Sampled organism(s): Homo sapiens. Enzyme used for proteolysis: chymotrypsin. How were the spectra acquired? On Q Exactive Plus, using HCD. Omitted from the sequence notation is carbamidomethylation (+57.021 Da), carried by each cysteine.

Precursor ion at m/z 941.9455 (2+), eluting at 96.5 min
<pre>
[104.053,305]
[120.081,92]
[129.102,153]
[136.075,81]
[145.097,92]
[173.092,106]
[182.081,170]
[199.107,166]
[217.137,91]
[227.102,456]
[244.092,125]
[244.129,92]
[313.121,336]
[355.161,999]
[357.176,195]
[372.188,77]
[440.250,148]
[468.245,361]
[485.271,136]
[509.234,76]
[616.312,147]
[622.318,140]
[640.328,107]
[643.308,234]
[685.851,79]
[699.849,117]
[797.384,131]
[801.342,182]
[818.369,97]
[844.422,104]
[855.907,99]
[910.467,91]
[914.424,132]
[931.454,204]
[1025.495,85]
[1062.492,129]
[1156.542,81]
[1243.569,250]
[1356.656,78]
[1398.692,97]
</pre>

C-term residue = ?
Tyrosine, i.e. Y.

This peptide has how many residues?
The peptide is 16 residues long.

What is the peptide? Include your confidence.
{"ATPEQISMDLKNELMY": "99%"}

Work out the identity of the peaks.
- 182.081: y1 +Y
- 313.121: y2 +M
- 797.384: y6
- 910.467: y7 +L
- 1025.495: y8 +D
- 1156.542: y9 +M
- 1243.569: y10 +S
- 1356.656: y11 +I
- 855.907: y14²⁺ +PEQ
- 173.092: b2 +AT
- 640.328: b6
- 509.234: b5-H2O
- 622.318: b6-H2O
- 145.097: a2
- 355.161: internal PEQ
- 357.176: internal NEL
- 372.188: internal KNE
- 468.245: internal PEQI
- 485.271: internal LKNE
- 104.053: immonium M
- 136.075: immonium Y

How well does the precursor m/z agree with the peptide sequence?
The m/z should be 941.9499 in theory, so the error is -4.7 ppm.